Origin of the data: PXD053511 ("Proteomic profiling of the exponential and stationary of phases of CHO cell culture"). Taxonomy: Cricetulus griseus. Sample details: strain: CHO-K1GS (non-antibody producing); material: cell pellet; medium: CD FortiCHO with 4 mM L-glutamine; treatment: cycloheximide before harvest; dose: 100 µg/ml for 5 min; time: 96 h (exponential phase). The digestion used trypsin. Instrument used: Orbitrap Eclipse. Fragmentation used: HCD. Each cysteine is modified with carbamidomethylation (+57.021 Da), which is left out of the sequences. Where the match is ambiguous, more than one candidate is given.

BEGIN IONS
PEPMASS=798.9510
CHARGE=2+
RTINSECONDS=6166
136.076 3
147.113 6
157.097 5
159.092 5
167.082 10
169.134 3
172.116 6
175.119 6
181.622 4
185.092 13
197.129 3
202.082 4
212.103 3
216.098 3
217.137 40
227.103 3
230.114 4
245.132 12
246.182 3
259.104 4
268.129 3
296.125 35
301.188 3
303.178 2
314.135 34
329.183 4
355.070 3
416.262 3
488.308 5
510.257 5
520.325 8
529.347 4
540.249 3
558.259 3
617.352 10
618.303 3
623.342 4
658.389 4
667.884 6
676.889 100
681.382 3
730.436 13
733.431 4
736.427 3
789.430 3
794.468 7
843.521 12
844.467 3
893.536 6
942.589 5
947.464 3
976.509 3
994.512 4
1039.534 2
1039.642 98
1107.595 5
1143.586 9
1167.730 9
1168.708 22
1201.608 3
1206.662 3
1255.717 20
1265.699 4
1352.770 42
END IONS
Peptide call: MLPSEPVLLEELVK, 99%
Elemental formula: C73H125N15O22S
Explained intensity: 76%
Bonds covered: 11 of 13
Protein: WD repeat domain 36 (Wdr36, A0A8C2M152)
Location: 876-889
Protein's organism: Cricetulus griseus
Order not fixed by the main ion series: S4-E5, E11-L12
Ion assignments: y1 147.113 | internal PS-CO 157.097 | internal PS-H2O 167.082 | internal PV-CO 169.134 | internal PS 185.092 | internal PV 197.129 | a2 217.137 | internal EP 227.103 | b2 245.132 | y2 246.182 | internal PSE-H2O 296.125 | internal PSE 314.135 | y4 488.308 | internal PSEPV 510.257 | y9++ 520.325 | b5-H2O 540.249 | b5 558.259 | y5 617.352 | internal PSEPVL 623.342 | y12-H2O++ 667.884 | y12++ 676.889 | internal PVLLEE 681.382 | y6 730.436 | y13++ 733.431 | y7 843.521 | y8 942.589 | y9 1039.642 | y11 1255.717 | y12 1352.770
Apparently also in the isolation window: NSGMPPGAAAIAVLPVTLDTPMNR (3+, m/z 798.42): y1 175.119 | b2 202.082 | b3 259.104 | y5 618.303 | y8 947.464 | y10 1143.586